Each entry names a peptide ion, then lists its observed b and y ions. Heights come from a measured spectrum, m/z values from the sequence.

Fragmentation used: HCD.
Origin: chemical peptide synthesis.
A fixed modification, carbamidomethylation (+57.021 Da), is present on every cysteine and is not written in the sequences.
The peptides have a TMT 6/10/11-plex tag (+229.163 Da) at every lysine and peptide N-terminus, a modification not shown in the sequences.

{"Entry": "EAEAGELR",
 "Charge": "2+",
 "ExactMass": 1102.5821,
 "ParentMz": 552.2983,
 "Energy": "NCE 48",
 "peaks": {"175.119": [100, "y1"], "288.203": [81, "y2"], "359.213": [45, "b1"], "417.246": [2, "y3"], "430.250": [30, "b2"], "474.267": [4, "y4"], "545.304": [21, "y5"], "559.292": [61, "b3"], "630.330": [26, "b4"], "674.347": [4, "y6"], "687.351": [36, "b5"], "745.384": [15, "y7"], "816.394": [15, "b6"]}}

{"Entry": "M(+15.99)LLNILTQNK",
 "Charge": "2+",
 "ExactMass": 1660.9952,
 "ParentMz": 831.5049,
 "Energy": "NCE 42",
 "peaks": {"376.276": [100, "y1"], "377.206": [70, "b1"], "473.300": [14, "y6 2+"], "490.319": [93, "y2"], "603.374": [15, "b3"], "618.377": [65, "y3"], "717.417": [26, "b4"], "719.425": [99, "y4"], "830.501": [12, "b5"], "832.509": [77, "y5"], "943.585": [5, "b6"], "945.593": [23, "y6"], "1059.636": [33, "y7"], "1172.720": [15, "y8"], "1285.804": [9, "y9"]}}

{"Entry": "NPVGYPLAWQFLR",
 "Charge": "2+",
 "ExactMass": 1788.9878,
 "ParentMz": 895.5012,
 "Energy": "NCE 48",
 "peaks": {"175.119": [38, "y1"], "288.203": [6, "y2"], "344.213": [100, "b1"], "435.271": [7, "y3"], "441.266": [27, "b2"], "540.334": [13, "b3"], "563.330": [3, "y4"], "597.356": [36, "b4"], "749.409": [4, "y5"], "760.419": [30, "b5"], "820.446": [4, "y6"], "857.472": [2, "b6"], "970.556": [4, "b7"], "1030.583": [10, "y8"], "1041.593": [2, "b8"], "1250.668": [5, "y10"], "1446.789": [4, "y12"]}}

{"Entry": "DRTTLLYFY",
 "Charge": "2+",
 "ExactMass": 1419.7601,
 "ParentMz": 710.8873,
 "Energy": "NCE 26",
 "peaks": {"329.150": [40, "y2"], "465.285": [20, "b6 2+"], "546.816": [80, "b7 2+"], "620.350": [100, "b8 2+"], "929.562": [40, "b6"], "1092.625": [40, "b7"]}}

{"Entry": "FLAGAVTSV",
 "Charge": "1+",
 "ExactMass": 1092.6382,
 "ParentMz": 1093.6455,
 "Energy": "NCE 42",
 "peaks": {"205.118": [2, "y2"], "377.239": [100, "b1"], "490.323": [46, "b2"], "561.360": [29, "b3"], "618.381": [47, "b4"], "689.418": [16, "b5"], "788.487": [2, "b6"]}}

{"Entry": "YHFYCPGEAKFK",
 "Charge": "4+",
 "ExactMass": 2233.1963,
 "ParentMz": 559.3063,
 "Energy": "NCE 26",
 "peaks": {"265.650": [27, "b2 2+"], "339.184": [61, "b3 2+"], "376.276": [11, "y1"], "393.234": [16, "b1"], "412.257": [27, "y7 3+"], "420.716": [27, "b4 2+"], "440.805": [11, "y3 2+"], "465.600": [7, "y8 3+"], "476.323": [32, "y4 2+"], "500.731": [17, "b5 2+"], "523.344": [12, "y2"], "530.292": [100, "b2"], "540.845": [19, "y5 2+"], "569.355": [67, "y6 2+"]}}

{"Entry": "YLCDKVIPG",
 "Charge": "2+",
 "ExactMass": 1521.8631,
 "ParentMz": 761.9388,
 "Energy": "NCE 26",
 "peaks": {"173.092": [2, "y2"], "393.234": [2, "b1"], "506.318": [1, "b2"], "569.820": [2, "b5 2+"], "619.354": [20, "b6 2+"], "675.896": [100, "b7 2+"], "724.423": [1, "b8 2+"], "742.502": [5, "y5"], "781.375": [6, "b4"], "1130.644": [1, "y8"], "1237.702": [1, "b6"], "1350.786": [2, "b7"]}}

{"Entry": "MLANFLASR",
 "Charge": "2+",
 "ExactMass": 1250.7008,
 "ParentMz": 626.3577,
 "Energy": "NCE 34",
 "peaks": {"175.119": [100, "y1"], "262.151": [13, "y2"], "361.211": [95, "b1"], "474.295": [42, "b2"], "545.332": [26, "b3"], "593.341": [11, "y5"], "659.375": [67, "b4"], "707.383": [14, "y6"], "778.421": [35, "y7"], "806.443": [59, "b5"], "891.505": [47, "y8"], "919.527": [29, "b6"], "990.564": [21, "b7"], "1077.596": [16, "b8"]}}

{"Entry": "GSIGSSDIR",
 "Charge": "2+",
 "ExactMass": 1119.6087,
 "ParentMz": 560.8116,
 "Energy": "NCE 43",
 "peaks": {"175.119": [30, "y1"], "287.192": [5, "b1"], "288.203": [100, "y2"], "374.224": [11, "b2"], "487.308": [5, "b3"], "544.329": [5, "b4"], "631.361": [3, "b5"], "634.315": [1, "y6"], "718.393": [2, "b6"], "833.420": [16, "b7"], "834.432": [6, "y8"]}}

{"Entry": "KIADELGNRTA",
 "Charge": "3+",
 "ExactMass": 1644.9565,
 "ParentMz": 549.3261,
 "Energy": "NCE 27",
 "peaks": {"191.103": [4, "y2"], "294.218": [15, "b1 2+"], "350.760": [11, "b2 2+"], "386.278": [20, "b3 2+"], "443.792": [100, "b4 2+"], "508.313": [36, "b5 2+"], "518.268": [8, "y5"], "564.855": [19, "b6 2+"], "593.366": [8, "b7 2+"], "631.352": [13, "y6"], "650.387": [10, "b8 2+"], "760.395": [32, "y7"], "875.422": [6, "y8"], "946.459": [5, "y9"]}}

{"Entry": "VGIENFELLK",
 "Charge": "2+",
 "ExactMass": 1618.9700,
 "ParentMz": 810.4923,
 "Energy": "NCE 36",
 "peaks": {"329.239": [70, "b1"], "376.276": [100, "y1"], "386.260": [47, "b2"], "489.360": [47, "y2"], "499.344": [44, "b3"], "602.444": [46, "y3"], "628.387": [48, "b4"], "731.486": [28, "y4"], "742.430": [38, "b5"], "878.555": [23, "y5"], "889.498": [23, "b6"], "992.598": [38, "y6"], "1018.541": [58, "b7"], "1121.640": [36, "y7"], "1131.625": [48, "b8"], "1234.724": [8, "y8"], "1244.709": [37, "b9"], "1291.746": [60, "y9"]}}

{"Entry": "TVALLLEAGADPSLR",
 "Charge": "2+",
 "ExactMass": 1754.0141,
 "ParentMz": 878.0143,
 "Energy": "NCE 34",
 "peaks": {"175.119": [6, "y1"], "331.218": [9, "b1"], "430.286": [9, "b2"], "472.288": [100, "y4"], "501.323": [12, "b3"], "614.407": [12, "b4"], "715.373": [1, "y7"], "727.492": [9, "b5"], "786.410": [3, "y8"], "840.576": [5, "b6"], "915.453": [2, "y9"], "969.618": [4, "b7"], "1028.537": [2, "y10"], "1040.655": [2, "b8"], "1141.621": [1, "y11"], "1283.741": [5, "b11"]}}

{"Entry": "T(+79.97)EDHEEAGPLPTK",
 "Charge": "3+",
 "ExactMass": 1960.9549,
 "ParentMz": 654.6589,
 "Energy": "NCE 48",
 "peaks": {"287.692": [9, "y3 2+"], "376.276": [82, "y1"], "396.660": [51, "b4 2+"], "411.184": [11, "b1"], "461.181": [19, "b5 2+"], "477.323": [58, "y2"], "525.703": [7, "b6 2+"], "540.227": [8, "b2"], "574.376": [100, "y3"], "638.258": [3, "b9 2+"], "655.254": [43, "b3"], "687.460": [4, "y4"], "792.313": [7, "b4"]}}